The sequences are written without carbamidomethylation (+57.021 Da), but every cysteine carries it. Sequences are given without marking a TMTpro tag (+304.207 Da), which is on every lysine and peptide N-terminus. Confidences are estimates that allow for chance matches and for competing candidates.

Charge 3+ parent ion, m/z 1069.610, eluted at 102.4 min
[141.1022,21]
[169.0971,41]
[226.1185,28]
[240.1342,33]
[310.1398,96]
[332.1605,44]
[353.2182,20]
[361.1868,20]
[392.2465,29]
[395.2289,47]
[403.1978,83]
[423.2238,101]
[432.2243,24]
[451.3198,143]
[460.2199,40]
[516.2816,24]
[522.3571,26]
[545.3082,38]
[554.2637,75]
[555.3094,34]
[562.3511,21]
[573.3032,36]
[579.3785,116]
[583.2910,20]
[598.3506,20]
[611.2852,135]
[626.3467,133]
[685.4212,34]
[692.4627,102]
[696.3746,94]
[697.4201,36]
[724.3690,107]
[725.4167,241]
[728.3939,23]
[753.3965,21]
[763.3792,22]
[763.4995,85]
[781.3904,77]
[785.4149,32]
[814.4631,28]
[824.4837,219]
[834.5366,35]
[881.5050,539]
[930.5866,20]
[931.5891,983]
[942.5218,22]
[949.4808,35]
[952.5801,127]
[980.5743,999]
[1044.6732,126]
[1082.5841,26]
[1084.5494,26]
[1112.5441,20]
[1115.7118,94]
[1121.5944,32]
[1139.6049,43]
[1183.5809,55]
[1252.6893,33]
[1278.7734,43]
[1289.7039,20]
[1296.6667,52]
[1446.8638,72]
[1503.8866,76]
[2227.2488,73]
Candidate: SYAVVGVPPDIMGIGPAYAIPAALQK - 99%
Mods: only the fixed ones | Calculated mass: 3205.8070 Da | Bond coverage: 19 of 25 | Order taken from the database: P8-D10, I11-I14, P16-A17
Peak assignments:
internal PA-CO: 141.1022
internal PA: 169.0971
internal GPA: 226.1185
internal PAA: 240.1342
internal PPD: 310.1398
internal PAY: 332.1605
internal VGVP: 353.2182
b1+: 392.2465
internal PAYA: 403.1978
internal PPDI: 423.2238
y1+: 451.3198
internal PAYAI: 516.2816
internal PPDIM: 554.2637
b2+: 555.3094
y2-NH3+: 562.3511
y2+: 579.3785
a3+: 598.3506
internal PPDIMG: 611.2852
b3+: 626.3467
y3+: 692.4627
a4+: 697.4201
b4+: 725.4167
y4+: 763.4995
b5+: 824.4837
y5+: 834.5366
b6+: 881.5050
y6+: 931.5891
a7+: 952.5801
b7+: 980.5743
y7+: 1044.6732
y8+: 1115.7118
y9+: 1278.7734
b10+: 1289.7039
y11+: 1446.8638
y12+: 1503.8866
y19+: 2227.2488
Likely interfering peptide: FFEGPVTGIFSGYVNSM[+15.9949]LQEYAK (3+), giving y2+ 522.3571, y3+ 685.4212, b3+ 728.3939, b4+ 785.4149, y4+ 814.4631, y5+ 942.5218, b7+ 1082.5841, b8+ 1139.6049, b9+ 1252.6893

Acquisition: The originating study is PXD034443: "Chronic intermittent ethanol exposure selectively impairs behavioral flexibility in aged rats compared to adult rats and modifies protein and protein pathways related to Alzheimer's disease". The analysed material came from Rattus norvegicus. enzyme=trypsin. The experiment used Q Exactive HF as its mass spectrometer.